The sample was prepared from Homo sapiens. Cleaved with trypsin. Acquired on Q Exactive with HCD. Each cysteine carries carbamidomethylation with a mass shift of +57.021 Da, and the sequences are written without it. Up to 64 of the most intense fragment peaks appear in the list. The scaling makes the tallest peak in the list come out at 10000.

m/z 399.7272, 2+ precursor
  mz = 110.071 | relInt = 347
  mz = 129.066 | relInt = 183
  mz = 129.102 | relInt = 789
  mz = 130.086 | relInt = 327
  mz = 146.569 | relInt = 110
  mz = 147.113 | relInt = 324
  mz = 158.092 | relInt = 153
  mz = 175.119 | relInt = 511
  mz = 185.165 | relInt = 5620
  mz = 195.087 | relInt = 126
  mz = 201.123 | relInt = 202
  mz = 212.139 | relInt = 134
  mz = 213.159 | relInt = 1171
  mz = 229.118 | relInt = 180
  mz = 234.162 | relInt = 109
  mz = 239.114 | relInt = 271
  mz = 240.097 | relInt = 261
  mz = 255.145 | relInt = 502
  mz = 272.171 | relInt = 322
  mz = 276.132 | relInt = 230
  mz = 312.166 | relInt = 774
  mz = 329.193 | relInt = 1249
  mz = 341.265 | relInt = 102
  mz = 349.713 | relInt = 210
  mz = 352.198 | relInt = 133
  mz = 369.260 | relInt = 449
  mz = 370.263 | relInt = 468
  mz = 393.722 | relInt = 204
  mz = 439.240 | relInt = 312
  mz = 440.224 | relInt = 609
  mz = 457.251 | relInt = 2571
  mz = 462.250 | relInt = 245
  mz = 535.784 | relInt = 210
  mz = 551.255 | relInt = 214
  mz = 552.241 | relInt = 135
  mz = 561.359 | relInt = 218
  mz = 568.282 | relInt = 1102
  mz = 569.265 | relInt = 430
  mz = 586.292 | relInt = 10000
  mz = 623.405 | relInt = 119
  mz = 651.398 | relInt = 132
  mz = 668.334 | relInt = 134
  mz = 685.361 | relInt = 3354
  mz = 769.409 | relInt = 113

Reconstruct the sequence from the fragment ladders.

The precursor ion (m/z 399.7272, charge 2+) has a neutral mass of 797.440 Da.

Start at 19.018 (water plus a proton) and follow the y series from the C-terminus:
y1 175.119: +156.101 = R
y2 272.171: +97.052 = P
y3 329.193: +57.022 = G
y4 457.251: +128.058 = Q
y5 586.292: +129.041 = E
y6 685.361: +99.069 = V
Going from the last y ion to the whole peptide (MH+): 113.09 = L/I

LVEQGPR is the matched peptide, and its calculated mass is 797.440 Da. The steps do not tell L from I, so the letters chosen there are not shown by the ladders.

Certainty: high, 99%
Assigned peaks: 158.092 is y(1)-NH3, 175.119 is y(1), 185.165 is a(2), 201.123 is int. VE-CO, 213.159 is b(2), 229.118 is int. VE, 255.145 is y(2)-NH3, 272.171 is y(2), 312.166 is y(3)-NH3, 329.193 is y(3), 439.240 is y(4)-H2O, 440.224 is y(4)-NH3, 457.251 is y(4), 568.282 is y(5)-H2O, 569.265 is y(5)-NH3, 586.292 is y(5), 668.334 is y(6)-NH3, 685.361 is y(6)